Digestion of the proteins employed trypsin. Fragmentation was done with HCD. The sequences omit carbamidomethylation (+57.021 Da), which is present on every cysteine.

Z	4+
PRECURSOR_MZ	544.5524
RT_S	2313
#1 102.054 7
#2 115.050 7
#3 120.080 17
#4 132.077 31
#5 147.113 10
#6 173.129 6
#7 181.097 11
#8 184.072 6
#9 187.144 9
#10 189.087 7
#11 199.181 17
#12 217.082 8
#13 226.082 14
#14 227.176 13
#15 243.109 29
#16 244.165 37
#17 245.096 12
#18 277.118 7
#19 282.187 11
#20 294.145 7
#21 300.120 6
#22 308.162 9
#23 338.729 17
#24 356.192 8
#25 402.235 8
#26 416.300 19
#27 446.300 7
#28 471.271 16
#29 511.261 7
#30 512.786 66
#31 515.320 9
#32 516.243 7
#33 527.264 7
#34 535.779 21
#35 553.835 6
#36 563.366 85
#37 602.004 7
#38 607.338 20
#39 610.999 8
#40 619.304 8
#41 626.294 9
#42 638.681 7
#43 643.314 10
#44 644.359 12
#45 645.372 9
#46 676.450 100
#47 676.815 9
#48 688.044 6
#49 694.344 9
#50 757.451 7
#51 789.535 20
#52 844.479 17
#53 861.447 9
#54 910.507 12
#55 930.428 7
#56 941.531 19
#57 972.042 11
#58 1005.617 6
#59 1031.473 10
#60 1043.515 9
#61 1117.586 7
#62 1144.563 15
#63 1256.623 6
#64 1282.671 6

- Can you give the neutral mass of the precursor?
  The m/z less the proton mass (1.00728), all multiplied by 4, is 2174.180 Da.

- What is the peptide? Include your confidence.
  NQINIRNSETDTIIFIRK (0.99)

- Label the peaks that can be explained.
  immonium E	102.054
immonium F	120.080
y1+	147.113
int(SE-CO)	189.087
int(II-CO)	199.181
int(SE)	217.082
b2-NH3+	226.082
int(II)	227.176
b2+	243.109
y4++	282.187
y5++	338.729
b3+	356.192
y3+	416.300
int(IRNS)	471.271
y9++	553.835
y4+	563.366
y15+++	607.338
b11++	643.314
y5+	676.450
y6+	789.535
y14-H2O++	844.479
y15++	910.507
y8+	1005.617

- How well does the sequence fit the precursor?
  The calculated m/z equals 544.5525; accordingly, the error equals -0.1 ppm.

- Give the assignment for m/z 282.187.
  The ion observed at m/z 282.187 is y4++. It represents the last 4 residues (FIRK), charge 2+.

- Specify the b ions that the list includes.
  b2, b3 and b11.

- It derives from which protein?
  Myosin-binding protein C, slow-type (MYBPC1, Q00872), residues 883 to 900.